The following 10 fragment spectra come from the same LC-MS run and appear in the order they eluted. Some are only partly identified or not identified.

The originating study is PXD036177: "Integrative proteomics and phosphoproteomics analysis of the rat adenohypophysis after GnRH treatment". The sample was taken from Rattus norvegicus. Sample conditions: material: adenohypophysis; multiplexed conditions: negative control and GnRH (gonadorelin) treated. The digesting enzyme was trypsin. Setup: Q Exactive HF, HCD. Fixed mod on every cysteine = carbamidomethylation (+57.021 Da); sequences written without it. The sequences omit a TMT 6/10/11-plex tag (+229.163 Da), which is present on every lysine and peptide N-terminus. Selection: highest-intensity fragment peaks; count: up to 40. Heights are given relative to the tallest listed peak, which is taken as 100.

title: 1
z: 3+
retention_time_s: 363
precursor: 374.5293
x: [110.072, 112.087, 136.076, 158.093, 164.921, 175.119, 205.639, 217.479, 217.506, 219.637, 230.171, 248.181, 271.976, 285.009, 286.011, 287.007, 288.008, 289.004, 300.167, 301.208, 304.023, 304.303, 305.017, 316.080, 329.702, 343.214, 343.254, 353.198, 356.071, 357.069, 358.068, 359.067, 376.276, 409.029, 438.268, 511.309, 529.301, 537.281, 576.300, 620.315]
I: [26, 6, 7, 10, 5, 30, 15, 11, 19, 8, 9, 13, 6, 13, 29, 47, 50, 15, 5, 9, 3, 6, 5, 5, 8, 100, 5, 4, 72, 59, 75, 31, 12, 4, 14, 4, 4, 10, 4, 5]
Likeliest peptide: AHM[+15.9949]YQAR
Reliability: 95%
Annotation: 110.072 [imm. H], 112.087 [imm. R-NH3], 136.076 [imm. Y], 158.093 [y1-NH3], 175.119 [y1], 219.637 [b2²⁺], 230.171 [whole tag], 301.208 [b1], 353.198 [p-CH4SO³⁺], 438.268 [b2], 537.281 [y4], 620.315 [y5-CH4SO]

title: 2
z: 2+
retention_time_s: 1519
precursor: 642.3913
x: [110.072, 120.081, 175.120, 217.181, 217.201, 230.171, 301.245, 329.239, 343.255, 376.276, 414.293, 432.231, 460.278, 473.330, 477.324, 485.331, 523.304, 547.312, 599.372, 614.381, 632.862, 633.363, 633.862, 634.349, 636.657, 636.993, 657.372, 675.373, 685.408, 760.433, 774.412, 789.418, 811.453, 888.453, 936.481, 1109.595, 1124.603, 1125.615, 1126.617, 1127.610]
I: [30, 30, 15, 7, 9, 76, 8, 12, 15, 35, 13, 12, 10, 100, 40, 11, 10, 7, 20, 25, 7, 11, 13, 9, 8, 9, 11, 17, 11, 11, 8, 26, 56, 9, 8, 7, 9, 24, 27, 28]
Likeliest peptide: LAANPDPK
Reliability: 99%
Annotation: 230.171 [whole tag], 343.255 [b1], 376.276 [y1], 414.293 [b2], 473.330 [y2], 485.331 [b3], 599.372 [b4], 685.408 [y4], 811.453 [b6]
Probable co-eluting peptide: VMSQNFTNCHTK, charge 3, m/z 642.33; its peaks: 460.278 [b2], 477.324 [y2], 547.312 [b3], 614.381 [y3], 675.373 [b4], 774.412 [y4], 789.418 [b5], 888.453 [y5], 936.481 [b6]

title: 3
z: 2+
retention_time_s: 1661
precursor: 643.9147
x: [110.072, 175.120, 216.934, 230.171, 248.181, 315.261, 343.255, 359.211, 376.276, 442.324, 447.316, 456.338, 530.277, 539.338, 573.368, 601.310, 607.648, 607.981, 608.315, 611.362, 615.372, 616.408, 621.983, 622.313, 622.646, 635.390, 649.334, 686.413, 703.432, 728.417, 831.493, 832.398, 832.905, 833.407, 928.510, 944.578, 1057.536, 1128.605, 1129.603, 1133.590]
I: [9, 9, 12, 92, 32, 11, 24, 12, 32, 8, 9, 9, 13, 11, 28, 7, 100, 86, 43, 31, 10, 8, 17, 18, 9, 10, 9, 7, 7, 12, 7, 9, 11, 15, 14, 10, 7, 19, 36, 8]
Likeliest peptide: LLQQQAK
Reliability: 99%
Annotation: 230.171 [whole tag], 315.261 [a1], 343.255 [b1], 376.276 [y1], 447.316 [y2], 456.338 [b2], 686.413 [y4-NH3], 703.432 [y4], 831.493 [y5], 944.578 [y6]

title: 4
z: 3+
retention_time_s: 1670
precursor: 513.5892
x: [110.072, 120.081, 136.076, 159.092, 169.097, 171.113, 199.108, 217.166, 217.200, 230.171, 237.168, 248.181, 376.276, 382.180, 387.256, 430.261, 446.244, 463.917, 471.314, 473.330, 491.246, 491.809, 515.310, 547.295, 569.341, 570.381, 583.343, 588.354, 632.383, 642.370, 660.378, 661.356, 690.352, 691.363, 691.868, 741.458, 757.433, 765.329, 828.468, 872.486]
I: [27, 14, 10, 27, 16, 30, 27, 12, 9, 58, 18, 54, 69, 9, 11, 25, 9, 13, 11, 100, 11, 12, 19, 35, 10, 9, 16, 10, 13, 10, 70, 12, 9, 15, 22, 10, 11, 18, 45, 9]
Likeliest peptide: TCCNWDPK
Reliability: 99%
Annotation: 159.092 [imm. W], 230.171 [whole tag], 237.168 [y2²⁺], 376.276 [y1], 473.330 [y2], 491.246 [b2], 588.354 [y3], 765.329 [b4]

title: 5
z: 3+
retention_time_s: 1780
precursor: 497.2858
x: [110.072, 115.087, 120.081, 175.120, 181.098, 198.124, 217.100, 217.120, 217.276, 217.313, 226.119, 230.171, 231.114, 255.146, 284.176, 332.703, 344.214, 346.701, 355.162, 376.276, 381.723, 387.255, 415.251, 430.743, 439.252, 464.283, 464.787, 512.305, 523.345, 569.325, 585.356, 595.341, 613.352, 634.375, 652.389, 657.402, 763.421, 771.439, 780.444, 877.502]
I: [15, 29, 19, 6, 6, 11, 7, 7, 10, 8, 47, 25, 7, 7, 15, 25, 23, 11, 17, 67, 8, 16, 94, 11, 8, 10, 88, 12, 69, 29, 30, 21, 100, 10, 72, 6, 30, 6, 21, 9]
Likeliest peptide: NAPTPQEFK
Reliability: 99%
Annotation: 120.081 [imm. F], 198.124 [internal PQ-CO], 226.119 [internal PQ], 230.171 [whole tag], 344.214 [b1], 355.162 [internal PQE], 376.276 [y1], 381.723 [y4-H2O²⁺], 387.255 [a2], 415.251 [b2], 430.743 [y5-NH3²⁺], 439.252 [y5²⁺], 512.305 [b3], 523.345 [y2], 585.356 [a4], 595.341 [b4-H2O], 613.352 [b4], 634.375 [y3-H2O], 652.389 [y3], 763.421 [y4-NH3], 780.444 [y4], 877.502 [y5]

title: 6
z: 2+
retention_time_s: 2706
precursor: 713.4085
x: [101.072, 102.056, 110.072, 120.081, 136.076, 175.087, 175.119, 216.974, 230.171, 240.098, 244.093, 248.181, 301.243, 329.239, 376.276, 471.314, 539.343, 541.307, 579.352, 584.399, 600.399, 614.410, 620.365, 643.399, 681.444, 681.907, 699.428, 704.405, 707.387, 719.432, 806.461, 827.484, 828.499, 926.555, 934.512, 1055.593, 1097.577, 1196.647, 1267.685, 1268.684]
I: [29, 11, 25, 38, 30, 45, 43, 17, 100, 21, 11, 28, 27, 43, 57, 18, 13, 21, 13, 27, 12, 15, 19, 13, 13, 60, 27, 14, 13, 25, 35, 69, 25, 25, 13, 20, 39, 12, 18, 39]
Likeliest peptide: VYQVFQSVAR
Reliability: 99%
Annotation: 101.072 [imm. Q], 120.081 [imm. F], 136.076 [imm. Y], 175.119 [y1], 230.171 [whole tag], 301.243 [a1], 329.239 [b1], 620.365 [b3], 704.405 [p-H2O²⁺], 707.387 [y6], 719.432 [b4], 806.461 [y7], 934.512 [y8], 1097.577 [y9]

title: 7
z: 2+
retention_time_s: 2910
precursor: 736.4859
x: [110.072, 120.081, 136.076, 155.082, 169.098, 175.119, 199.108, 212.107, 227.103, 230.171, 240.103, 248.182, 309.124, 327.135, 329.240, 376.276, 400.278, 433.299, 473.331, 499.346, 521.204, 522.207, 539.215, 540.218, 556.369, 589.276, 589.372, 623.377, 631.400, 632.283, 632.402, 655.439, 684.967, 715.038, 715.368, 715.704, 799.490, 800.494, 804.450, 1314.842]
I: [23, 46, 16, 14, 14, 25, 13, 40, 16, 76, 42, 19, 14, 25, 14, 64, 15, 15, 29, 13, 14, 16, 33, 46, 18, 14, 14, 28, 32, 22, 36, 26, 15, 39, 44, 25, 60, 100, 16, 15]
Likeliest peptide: GLVASLINVK
Reliability: 90%
Annotation: 230.171 [whole tag], 376.276 [y1], 400.278 [b2], 499.346 [b3]

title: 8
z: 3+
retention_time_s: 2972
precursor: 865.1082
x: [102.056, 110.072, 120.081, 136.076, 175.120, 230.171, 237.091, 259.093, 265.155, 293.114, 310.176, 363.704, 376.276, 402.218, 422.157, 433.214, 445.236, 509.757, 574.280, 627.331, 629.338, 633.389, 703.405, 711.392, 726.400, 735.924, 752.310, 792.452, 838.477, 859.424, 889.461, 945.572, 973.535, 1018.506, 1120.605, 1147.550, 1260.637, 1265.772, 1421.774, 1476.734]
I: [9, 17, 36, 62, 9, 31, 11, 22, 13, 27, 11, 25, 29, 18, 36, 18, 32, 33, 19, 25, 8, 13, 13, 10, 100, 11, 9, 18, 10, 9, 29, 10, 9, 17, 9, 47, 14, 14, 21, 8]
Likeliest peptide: ASFQELCGVDHFDIIENLTR
Reliability: 60%
Annotation: 102.056 [imm. E], 110.072 [imm. H], 120.081 [imm. F], 175.120 [y1], 230.171 [whole tag], 629.338 [y10²⁺], 859.424 [p-NH3³⁺], 973.535 [y8], 1120.605 [y9]

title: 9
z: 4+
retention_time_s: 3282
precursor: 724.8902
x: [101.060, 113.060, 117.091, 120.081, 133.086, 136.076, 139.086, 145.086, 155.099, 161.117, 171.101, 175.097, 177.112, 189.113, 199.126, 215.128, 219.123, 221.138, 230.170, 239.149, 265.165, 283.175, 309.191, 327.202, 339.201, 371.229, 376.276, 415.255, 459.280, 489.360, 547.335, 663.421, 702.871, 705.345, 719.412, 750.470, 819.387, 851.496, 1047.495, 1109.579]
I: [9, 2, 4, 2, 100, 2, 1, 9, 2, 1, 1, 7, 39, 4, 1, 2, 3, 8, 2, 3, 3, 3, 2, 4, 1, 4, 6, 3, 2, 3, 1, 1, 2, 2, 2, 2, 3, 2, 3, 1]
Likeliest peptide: VCSENLDLEDSLLQSLTSSSLK
Reliability: 90%
Annotation: 230.170 [whole tag], 376.276 [y1], 489.360 [y2], 663.421 [y4], 705.345 [b4], 819.387 [b5], 851.496 [y6], 1047.495 [b7]

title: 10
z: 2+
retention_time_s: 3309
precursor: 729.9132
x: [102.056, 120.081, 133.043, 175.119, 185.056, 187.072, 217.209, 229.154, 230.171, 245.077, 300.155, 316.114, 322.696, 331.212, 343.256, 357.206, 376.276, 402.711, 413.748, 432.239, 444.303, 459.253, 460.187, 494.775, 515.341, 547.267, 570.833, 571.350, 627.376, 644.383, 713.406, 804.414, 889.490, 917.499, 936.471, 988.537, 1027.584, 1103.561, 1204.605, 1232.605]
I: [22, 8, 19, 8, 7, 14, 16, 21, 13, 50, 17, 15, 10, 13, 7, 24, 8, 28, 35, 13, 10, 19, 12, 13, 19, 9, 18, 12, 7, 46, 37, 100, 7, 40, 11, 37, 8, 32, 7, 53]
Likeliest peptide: ILDLIDDAWR
Reliability: 80%
Annotation: 175.119 [y1], 230.171 [whole tag], 343.256 [b1], 432.239 [y3], 547.267 [y4], 1027.584 [b7]